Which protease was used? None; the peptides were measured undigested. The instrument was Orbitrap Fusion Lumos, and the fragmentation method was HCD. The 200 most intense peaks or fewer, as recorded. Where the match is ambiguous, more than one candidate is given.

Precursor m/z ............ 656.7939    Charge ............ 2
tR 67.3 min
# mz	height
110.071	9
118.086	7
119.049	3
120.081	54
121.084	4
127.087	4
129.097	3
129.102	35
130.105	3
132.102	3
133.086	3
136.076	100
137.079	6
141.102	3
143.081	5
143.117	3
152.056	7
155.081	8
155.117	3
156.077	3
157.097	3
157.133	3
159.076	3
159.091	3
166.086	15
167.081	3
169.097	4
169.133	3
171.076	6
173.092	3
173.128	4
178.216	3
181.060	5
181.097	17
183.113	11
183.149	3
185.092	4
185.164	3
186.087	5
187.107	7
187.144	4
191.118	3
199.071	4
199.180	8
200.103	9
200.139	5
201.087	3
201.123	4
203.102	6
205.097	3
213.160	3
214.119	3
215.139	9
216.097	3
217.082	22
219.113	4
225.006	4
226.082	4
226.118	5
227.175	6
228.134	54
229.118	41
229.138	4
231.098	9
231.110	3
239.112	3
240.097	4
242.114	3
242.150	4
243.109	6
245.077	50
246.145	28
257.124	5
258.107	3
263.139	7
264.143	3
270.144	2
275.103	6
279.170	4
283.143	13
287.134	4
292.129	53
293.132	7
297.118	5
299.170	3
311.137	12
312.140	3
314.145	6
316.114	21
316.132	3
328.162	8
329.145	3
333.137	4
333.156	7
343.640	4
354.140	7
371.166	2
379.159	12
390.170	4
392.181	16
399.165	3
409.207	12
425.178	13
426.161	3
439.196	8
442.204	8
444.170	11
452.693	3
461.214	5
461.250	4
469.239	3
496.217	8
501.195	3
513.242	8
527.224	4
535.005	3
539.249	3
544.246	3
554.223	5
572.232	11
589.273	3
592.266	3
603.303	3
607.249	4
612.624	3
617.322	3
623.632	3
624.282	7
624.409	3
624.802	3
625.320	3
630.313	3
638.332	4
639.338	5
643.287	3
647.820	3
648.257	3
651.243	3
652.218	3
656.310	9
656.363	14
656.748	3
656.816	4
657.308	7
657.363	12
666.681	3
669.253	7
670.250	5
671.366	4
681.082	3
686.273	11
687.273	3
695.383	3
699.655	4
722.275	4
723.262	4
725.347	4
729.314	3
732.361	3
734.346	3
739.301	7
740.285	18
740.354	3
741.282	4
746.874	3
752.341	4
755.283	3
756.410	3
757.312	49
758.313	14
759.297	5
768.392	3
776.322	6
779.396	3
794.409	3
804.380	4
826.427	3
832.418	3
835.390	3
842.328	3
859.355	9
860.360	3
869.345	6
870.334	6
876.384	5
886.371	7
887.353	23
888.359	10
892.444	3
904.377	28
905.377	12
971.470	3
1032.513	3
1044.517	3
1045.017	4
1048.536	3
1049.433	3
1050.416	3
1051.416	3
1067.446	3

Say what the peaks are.
y1: 118.086
immonium F: 120.081
immonium F 13C: 121.084
immonium Y: 136.076
immonium Y 13C: 137.079
internal EA-CO: 173.092
internal NA: 186.087
internal AF-CO: 191.118
internal AQ: 200.103
internal EA: 201.087
a2: 217.082
internal AF: 219.113
y2-H2O: 228.134
y2-NH3: 229.118
y2-H2O 13C: 229.138
internal QN: 243.109
b2: 245.077
y2: 246.145
internal QQ: 257.124
internal FY-CO: 283.143
internal YQ: 292.129
internal YQ 13C: 293.132
internal FY: 311.137
internal FY 13C: 312.140
internal QNA: 314.145
b3: 316.114
internal AQQ: 328.162
internal EAQ: 329.145
internal NAF: 333.156
internal QQN: 371.166
y3-NH3: 392.181
y3: 409.207
b4-H2O: 426.161
internal FYQ: 439.196
internal AQQN: 442.204
b4: 444.170
internal QNAF: 461.214
internal NAFY: 496.217
y4-NH3: 539.249
b5-H2O: 554.223
b5: 572.232
b6-NH3: 669.253
b6: 686.273
b6 13C: 687.273
a7: 729.314
b7-H2O: 739.301
b7-NH3: 740.285
b7-NH3 13C: 741.282
b7: 757.312
b7 13C: 758.313
a8: 876.384
b8-H2O: 886.371
b8-NH3: 887.353
b8-NH3 13C: 888.359
b8: 904.377
b8 13C: 905.377
b9-H2O: 1049.433
b9-NH3: 1050.416
b9-NH3 13C: 1051.416
b9: 1067.446

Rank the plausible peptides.
- DEAQQNAFYQV, 99%

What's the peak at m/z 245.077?
The identity of the m/z 245.077 peak is b2: the first 2 residues (DE), charge 1+.

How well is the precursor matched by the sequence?
The theoretical m/z is 656.7938, which gives an error of +0.1 ppm.

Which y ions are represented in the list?
y1, y2 and y3.